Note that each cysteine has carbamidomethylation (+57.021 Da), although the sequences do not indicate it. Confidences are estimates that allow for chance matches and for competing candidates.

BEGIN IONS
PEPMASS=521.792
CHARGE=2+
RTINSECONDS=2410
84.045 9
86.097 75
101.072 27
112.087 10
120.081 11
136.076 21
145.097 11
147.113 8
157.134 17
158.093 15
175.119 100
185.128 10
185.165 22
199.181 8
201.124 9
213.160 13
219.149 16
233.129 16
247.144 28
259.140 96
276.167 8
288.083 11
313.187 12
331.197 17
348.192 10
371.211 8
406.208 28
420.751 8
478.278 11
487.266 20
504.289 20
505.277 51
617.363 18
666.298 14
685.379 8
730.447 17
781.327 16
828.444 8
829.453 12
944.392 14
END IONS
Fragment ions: immonium L/I (86.097), y1 (147.113), b3 (288.083), y3-H2O (313.187), y3 (331.197)
Top hit: DGDIVVIPSK
Chance of being right: 0.90
Other contenders: none
Formula: C46H79N11O16
Calculated monoisotopic mass: 1041.5706 Da
Explained intensity: 15%
Backbone bonds with an ion: 3 of 9
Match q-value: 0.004
Source protein: GumB protein (gumB, P73198)
Protein positions: 218-227
Protein's organism: Synechocystis sp.
Precursor neutral mass: 1041.569 Da

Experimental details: Biological source: Synechocystis sp. PCC 6803 substr. GT-I. Protease for the digest: trypsin. Spectra from Q Exactive HF, fragmentation method HCD.